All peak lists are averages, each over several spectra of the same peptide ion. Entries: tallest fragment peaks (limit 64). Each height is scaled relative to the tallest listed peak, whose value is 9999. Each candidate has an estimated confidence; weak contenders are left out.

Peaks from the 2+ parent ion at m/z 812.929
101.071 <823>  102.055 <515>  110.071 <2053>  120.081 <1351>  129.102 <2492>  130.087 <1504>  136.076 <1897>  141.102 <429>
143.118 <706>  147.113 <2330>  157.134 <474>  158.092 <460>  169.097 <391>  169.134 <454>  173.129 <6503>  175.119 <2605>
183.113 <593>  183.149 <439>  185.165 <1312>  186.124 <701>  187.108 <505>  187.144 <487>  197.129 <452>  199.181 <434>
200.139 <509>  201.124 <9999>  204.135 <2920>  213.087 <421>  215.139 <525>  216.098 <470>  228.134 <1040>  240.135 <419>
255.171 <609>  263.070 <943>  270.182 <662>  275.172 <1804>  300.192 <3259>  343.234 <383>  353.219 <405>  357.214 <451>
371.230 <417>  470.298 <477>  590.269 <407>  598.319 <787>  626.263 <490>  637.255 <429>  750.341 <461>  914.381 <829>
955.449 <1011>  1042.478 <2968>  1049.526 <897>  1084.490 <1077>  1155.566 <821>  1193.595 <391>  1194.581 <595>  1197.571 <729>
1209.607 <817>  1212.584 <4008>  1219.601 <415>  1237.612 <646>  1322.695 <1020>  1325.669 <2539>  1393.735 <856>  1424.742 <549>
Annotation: y1 +K = 147.113 | y2 +G = 204.135 | y3 +A = 275.172 | y10 = 955.449 | y11 +S = 1042.478 | y12 +I = 1155.566 | y13 +G = 1212.584 | y14 +L = 1325.669 | y15 +V = 1424.742 | b2 +SL = 201.124 | b3 +V = 300.192 | b5 +LG = 470.298 | b11 = 1049.526 | b13 +ST = 1237.612 | y1-H2O = 129.102 | y1-NH3 = 130.087 | y2-H2O = 186.124 | y2-NH3 = 187.108 | y4-NH3 = 371.230 | y13-H2O = 1194.581 | b2-H2O = 183.113 | b13-H2O = 1219.601 | a2 = 173.129 | a13 = 1209.607 | int(TL-CO) = 187.144 | int(TL-H2O) = 197.129 | int(TL) = 215.139 | int(VLG) = 270.182 | imm. Q = 101.071
Proposed peptide: SLVLGISGGQDSTLAGK with a sodium ion in place of a proton (+21.982 Da) (unlocalised) - 99%
Organism: Escherichia coli

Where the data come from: Species sampled: Escherichia coli. The spectra were recorded with HCD fragmentation.